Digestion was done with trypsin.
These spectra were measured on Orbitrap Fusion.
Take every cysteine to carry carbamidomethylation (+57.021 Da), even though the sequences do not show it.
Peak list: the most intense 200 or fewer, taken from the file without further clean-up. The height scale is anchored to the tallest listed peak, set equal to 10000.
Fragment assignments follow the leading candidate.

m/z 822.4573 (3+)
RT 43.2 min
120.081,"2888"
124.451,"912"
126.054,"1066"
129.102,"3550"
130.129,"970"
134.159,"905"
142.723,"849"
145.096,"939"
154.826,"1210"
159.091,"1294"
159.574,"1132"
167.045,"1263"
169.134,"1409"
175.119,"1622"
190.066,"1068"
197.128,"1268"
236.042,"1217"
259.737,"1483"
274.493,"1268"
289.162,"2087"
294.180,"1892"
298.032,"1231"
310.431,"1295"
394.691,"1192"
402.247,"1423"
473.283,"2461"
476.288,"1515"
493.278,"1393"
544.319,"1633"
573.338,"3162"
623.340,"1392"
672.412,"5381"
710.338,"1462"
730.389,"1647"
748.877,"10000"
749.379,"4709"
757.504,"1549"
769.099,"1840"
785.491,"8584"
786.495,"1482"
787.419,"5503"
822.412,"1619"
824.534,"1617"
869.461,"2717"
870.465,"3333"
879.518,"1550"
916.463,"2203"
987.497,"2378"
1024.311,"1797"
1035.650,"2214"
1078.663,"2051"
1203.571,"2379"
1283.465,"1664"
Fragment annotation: [(175.12, "y1"), (289.16, "y3"), (402.25, "y4"), (473.28, "y5"), (544.32, "y6"), (787.42, "y8"), (916.46, "y9"), (987.50, "y10"), (1203.57, "y12"), (748.88, "y15^2"), (476.29, "b5"), (573.34, "b6"), (294.18, "int. PPV"), (159.09, "immonium W"), (749.38, "y15^2 M+1")]
Plausible peptides:
1. LAPPPPLAVLPPVSEAEGWAALGGR (98%)
Modifications: none
Molecular formula: C115H181N29O31
Monoisotopic mass: 2464.3478 Da
Precursor error: +0.9 ppm
Backbone bonds with an ion: 12 of 24
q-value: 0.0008
Residues the ladder does not order: L1-P5, L7-L10, P11-V13, S14-E15, G18-W19